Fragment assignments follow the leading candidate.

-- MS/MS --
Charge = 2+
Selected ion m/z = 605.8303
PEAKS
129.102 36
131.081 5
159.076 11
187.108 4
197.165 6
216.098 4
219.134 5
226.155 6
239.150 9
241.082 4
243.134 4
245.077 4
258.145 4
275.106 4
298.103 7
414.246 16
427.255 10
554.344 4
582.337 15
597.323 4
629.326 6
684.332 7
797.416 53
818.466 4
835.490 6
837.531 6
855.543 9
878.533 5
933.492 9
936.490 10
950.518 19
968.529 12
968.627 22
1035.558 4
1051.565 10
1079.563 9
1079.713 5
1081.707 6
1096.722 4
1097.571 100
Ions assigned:
y5: 629.326
y7 +PA: 797.416
b2 +SA: 159.076
b3 +V: 258.145
b4 +R: 414.246
b6 +PA: 582.337
b8 +PR: 835.490
b9 +D: 950.518
b10 +E: 1079.563
y2-H2O: 243.134
y8-NH3: 936.490
y9-NH3: 1035.558
b8-NH3: 818.466
b9-NH3: 933.492
a2: 131.081
a6: 554.344
a10: 1051.565
parent-NH3^2+: 597.323
Candidate peptides:
* SAVRPAPRDEL (confidence 99%)
Modified residues: none
Formula: C51H87N17O17
Precursor mass error: -0.4 ppm
Protein: Nucleolar GTP-binding protein 1 (nog-1, O44411)
Position in protein: 615-625

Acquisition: Sampled organism(s): Caenorhabditis elegans. Sample conditions: strain: syp-4::ha(ie29); gfp::cosa-1(meIs8); genotype: HA-tagged SYP-4, GFP-tagged COSA-1; material: meiotic nuclei from germline; time: young adult (48 hours after L1); medium: peptone-enriched nematode growth medium with E. coli OP50; treatment: bait: anti-HA antibody (SYP-4::HA); extract: anti-HA immunoprecipitation, in-gel digestion. The proteins underwent chymotrypsin digestion.